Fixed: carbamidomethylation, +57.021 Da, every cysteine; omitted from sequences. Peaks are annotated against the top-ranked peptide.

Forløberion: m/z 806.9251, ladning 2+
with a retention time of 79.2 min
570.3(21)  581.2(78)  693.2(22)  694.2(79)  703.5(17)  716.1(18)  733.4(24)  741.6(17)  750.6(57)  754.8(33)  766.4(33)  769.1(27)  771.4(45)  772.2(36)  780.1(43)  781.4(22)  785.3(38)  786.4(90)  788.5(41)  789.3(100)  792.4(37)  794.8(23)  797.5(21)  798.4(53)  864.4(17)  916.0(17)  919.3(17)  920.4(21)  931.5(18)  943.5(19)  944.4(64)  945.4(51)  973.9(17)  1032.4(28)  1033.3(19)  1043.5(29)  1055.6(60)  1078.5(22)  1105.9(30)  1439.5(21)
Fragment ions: {"581.2": "y5", "694.2": "y6 +L", "944.4": "y8 +HL", "1043.5": "y9 +V", "693.2": "y12^2 +LND", "750.6": "y13^2 +N", "570.3": "b5", "919.3": "b8 +VHL", "1032.4": "b9 +L", "789.3": "b7-17 or y7-18", "1033.3": "b9 isotope"}
Peptide candidates:
  INLNDVHLLGSFDR 90%
Mass error: -0.8 ppm | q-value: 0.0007 | Protein match: Uncharacterized protein (PMACD_LOCUS13972, A0A821WW90) | Location: 176-189 | Measured neutral mass: 1611.836 Da | Stretches of unproven order: L3-D5, H7-L8, G10-R14

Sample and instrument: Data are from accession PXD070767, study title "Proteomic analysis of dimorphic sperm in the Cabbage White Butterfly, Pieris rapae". Species: Pieris rapae rapae. Recorded for this sample: health: wild-caught adult male. Proteins were digested with trypsin. The peptide ions were fragmented by CID; the mass spectrometer was Orbitrap Fusion Lumos. Fragment m/z values are accurate only to about 0.5.